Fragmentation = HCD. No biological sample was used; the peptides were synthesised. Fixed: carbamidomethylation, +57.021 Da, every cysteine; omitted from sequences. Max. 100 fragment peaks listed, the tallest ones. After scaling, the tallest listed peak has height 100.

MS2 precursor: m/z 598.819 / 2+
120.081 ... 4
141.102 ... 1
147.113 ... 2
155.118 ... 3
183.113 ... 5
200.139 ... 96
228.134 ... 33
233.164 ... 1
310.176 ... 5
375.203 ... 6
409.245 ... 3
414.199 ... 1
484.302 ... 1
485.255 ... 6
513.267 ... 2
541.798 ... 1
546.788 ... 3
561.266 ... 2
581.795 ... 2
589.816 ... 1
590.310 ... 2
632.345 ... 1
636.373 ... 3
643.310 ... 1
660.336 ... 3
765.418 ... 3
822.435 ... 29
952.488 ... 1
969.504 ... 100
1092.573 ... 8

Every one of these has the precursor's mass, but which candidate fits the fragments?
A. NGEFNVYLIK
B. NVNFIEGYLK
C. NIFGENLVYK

NIFGENLVYK (C). Matched ions (b and y): 2 for A, 2 for B and 12 for C.

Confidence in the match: 99%
Fragment assignments: y1 = 147.11; y2 = 310.18; y3 = 409.25; y5 = 636.37; y6 = 765.42; y7 = 822.44; y8 = 969.50; y8^2 = 485.26; y9^2 = 541.80; b2 = 228.13; b3 = 375.20; b5 = 561.27; a2 = 200.14; precursor-18^2 = 589.82; precursor-17^2 = 590.31; internal GENL = 414.20; F immonium = 120.08